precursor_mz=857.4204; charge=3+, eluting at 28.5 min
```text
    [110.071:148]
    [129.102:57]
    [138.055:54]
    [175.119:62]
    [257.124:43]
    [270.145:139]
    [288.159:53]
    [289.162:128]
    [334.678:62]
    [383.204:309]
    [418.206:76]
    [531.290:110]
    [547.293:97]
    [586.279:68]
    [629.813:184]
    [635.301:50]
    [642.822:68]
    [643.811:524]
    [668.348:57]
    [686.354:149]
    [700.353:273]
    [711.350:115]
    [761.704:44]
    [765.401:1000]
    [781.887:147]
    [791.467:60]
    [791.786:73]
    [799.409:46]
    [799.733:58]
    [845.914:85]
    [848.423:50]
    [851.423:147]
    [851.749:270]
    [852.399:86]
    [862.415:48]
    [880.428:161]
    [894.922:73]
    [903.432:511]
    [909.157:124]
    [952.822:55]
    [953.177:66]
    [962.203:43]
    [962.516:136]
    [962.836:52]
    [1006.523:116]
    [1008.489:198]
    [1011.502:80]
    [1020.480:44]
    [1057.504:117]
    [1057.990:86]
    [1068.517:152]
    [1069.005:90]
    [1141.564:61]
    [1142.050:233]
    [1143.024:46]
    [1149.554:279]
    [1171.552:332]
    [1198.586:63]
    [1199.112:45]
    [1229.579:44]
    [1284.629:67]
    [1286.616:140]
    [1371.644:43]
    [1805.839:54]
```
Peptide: SSLFNTDRIDHLYQDPHIENR (0.99)
PTMs: none
Formula: C111H168N34O37
Calculated monoisotopic mass: 2569.2310 Da
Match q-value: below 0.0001
Protein match: GDP-mannose 4,6-dehydratase (gmd, F0R9U1)
Position in protein: 38-58
Taxon: Cellulophaga lytica
Measured neutral mass: 2569.239 Da
Order taken from the database: S1-L3, T6-D10
Annotation: 110.07 (imm. H), 175.12 (y1), 270.15 (b3-H2O), 288.16 (b3), 289.16 (y2), 334.68 (y5²⁺), 383.20 (y6²⁺), 418.21 (y3), 531.29 (y4), 586.28 (y9²⁺), 635.30 (b11-NH3²⁺), 642.82 (y10²⁺), 643.81 (b11²⁺), 668.35 (y5), 700.35 (b12²⁺), 711.35 (y11²⁺), 761.70 (y18³⁺), 765.40 (y6), 781.89 (b13²⁺), 845.91 (b14²⁺), 851.42 (precursor-H2O³⁺), 851.75 (precursor-NH3³⁺), 862.42 (y7-H2O), 880.43 (y7), 894.92 (b15-NH3²⁺), 903.43 (b15²⁺), 1008.49 (y8), 1011.50 (y16²⁺), 1020.48 (b17²⁺), 1068.52 (y17²⁺), 1142.05 (y18²⁺), 1149.55 (b10), 1171.55 (y9), 1284.63 (y10), 1286.62 (b11), 1805.84 (b15)

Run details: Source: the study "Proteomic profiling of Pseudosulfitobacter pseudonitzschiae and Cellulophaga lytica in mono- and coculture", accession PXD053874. Species listed for the study: Cellulophaga lytica and Pseudosulfitobacter pseudonitzschiae. Experimental condition: material: cells from agar colonies; medium: RMAR agar (1.2% agar). For digestion, trypsin was used. Instrument: Orbitrap Exploris 480; fragmentation: HCD.